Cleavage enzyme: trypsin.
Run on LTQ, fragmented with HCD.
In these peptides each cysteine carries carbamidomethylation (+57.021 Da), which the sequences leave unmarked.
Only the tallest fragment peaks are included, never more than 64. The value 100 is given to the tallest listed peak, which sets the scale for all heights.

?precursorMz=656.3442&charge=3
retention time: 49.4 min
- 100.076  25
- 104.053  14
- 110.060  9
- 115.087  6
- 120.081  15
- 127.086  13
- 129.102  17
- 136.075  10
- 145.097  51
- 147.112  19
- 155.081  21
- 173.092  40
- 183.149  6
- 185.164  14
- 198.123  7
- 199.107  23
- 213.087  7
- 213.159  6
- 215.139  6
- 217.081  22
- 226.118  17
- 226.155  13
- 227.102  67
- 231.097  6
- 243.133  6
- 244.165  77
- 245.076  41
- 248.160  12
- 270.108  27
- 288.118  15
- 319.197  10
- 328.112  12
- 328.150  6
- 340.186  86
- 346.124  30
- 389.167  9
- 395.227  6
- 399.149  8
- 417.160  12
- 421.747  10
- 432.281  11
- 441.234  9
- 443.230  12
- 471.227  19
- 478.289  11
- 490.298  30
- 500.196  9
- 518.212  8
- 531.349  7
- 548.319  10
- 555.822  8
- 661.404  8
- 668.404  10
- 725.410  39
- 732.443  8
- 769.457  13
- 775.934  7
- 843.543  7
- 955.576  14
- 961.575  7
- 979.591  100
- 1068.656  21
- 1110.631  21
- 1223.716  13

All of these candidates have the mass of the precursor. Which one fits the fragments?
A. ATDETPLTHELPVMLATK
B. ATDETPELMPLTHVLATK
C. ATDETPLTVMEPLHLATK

Answer: B

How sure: 0.99
Peak identities:
104.053	M immonium
129.102	y(1)-H2O
145.097	a(2)
147.112	y(1)
155.081	b(2)-H2O
173.092	b(2)
185.164	internal VL-CO
199.107	internal TP
213.087	internal ET-H2O
213.159	internal VL
215.139	internal LT
217.081	internal TD
227.102	internal PE
231.097	internal ET
243.133	internal EL
245.076	internal DE
248.160	y(2)
270.108	b(3)-H2O
288.118	b(3)
319.197	y(3)
328.112	internal TDE-H2O
328.150	internal ETP
340.186	internal PEL
346.124	internal TDE
389.167	a(4)
399.149	b(4)-H2O
417.160	b(4)
432.281	y(4)
441.234	internal TPEL
443.230	internal MPLT
471.227	internal PELM
490.298	y(9)++
500.196	b(5)-H2O
518.212	b(5)
531.349	y(5)
548.319	internal PLTHV
555.822	y(10)++
661.404	internal PLTHVL
668.404	y(6)
725.410	y(13)++
769.457	y(7)
775.934	y(14)++
961.575	y(9)-H2O
979.591	y(9)
1110.631	y(10)
1223.716	y(11)